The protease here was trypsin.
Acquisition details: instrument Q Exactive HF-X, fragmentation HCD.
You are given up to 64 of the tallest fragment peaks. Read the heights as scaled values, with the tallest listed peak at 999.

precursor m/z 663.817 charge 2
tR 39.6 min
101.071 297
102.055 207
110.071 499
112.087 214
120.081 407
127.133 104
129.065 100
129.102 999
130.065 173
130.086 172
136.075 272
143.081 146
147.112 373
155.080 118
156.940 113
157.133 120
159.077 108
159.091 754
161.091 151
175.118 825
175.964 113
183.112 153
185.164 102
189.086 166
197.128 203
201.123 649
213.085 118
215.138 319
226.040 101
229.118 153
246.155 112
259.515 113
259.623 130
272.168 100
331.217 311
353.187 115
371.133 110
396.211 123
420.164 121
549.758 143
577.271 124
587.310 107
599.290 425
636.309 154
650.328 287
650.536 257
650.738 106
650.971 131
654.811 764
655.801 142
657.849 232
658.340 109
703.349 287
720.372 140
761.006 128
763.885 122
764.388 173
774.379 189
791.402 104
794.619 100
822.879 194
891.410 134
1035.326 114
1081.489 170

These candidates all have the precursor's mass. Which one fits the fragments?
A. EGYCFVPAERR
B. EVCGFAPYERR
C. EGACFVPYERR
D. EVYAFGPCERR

Selected: B, EVCGFAPYERR.

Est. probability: 0.98
Peak annotations: 175.118 y1, 331.217 y2, 720.372 y5, 791.402 y6, 396.211 y6++, 549.758 y9++, 599.290 y10++, 229.118 b2, 703.349 y5-NH3, 774.379 y6-NH3, 1081.489 y9-NH3, 371.133 b4-H2O, 102.055 a1, 201.123 a2, 654.811 precursor-H2O++, 112.087 imm(R-NH3), 120.081 imm(F), 136.075 imm(Y)